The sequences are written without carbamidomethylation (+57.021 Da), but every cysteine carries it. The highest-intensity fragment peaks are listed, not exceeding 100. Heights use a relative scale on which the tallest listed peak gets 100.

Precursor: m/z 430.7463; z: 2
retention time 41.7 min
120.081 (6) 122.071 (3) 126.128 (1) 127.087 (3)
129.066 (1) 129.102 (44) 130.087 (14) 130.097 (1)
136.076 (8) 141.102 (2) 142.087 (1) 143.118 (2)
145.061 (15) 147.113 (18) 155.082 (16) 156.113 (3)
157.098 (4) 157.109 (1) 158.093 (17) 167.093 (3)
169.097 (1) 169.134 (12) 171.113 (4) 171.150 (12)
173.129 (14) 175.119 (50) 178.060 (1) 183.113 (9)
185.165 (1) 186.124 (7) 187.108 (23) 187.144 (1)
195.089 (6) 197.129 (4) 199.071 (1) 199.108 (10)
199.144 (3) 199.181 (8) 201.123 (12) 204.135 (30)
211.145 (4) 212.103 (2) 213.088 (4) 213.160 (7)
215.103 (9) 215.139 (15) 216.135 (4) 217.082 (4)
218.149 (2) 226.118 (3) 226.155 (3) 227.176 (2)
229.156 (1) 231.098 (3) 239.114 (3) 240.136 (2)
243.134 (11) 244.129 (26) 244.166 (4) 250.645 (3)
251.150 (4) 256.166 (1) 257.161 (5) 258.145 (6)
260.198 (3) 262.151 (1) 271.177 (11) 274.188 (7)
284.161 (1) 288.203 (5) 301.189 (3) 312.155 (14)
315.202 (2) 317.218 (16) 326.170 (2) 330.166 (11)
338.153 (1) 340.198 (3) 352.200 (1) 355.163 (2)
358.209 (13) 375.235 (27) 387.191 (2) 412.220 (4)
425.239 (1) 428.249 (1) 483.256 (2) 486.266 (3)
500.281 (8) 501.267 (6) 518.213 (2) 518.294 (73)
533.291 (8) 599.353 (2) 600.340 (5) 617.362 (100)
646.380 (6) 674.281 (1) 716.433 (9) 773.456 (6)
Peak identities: 175.119 is y1, 288.203 is y2, 375.235 is y3, 518.294 is y4, 617.362 is y5, 716.433 is y6, 773.456 is y7, 145.061 is b2, 244.129 is b3, 157.109 is y1-H2O, 158.093 is y1-NH3, 271.177 is y2-NH3, 358.209 is y3-NH3, 500.281 is y4-H2O, 501.267 is y4-NH3, 250.645 is y4-H2O++, 599.353 is y5-H2O, 600.340 is y5-NH3, 226.118 is b3-H2O, 216.135 is a3, 129.102 is GV-CO internal, 157.098 is GV internal, 171.150 is VV-CO internal, 173.129 is SL-CO internal, 183.113 is SL-H2O internal, 199.144 is VV internal, 201.123 is SL internal, 213.088 is E(+14.02)S-H2O internal, 215.139 is VE(+14.02)-CO internal, 231.098 is E(+14.02)S internal, 243.134 is VE(+14.02) internal, 256.166 is GVV internal, 312.155 is VE(+14.02)S-H2O internal, 330.166 is VE(+14.02)S internal
Best match: SGVVE(+14.02)SLR - 90%
Calculated monoisotopic mass: 859.4763 Da
Precursor error: +2.0 ppm
Intensity explained: 63%
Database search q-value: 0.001
Protein: LysM domain protein (TDE_0018, Q73RR7)
Position in protein: 153-160
Organism: Treponema denticola

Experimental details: Taxon: Treponema denticola ATCC 35405. The sample: strain: ATCC 35405. Digestion enzyme: trypsin. Run on Q Exactive, fragmented with HCD.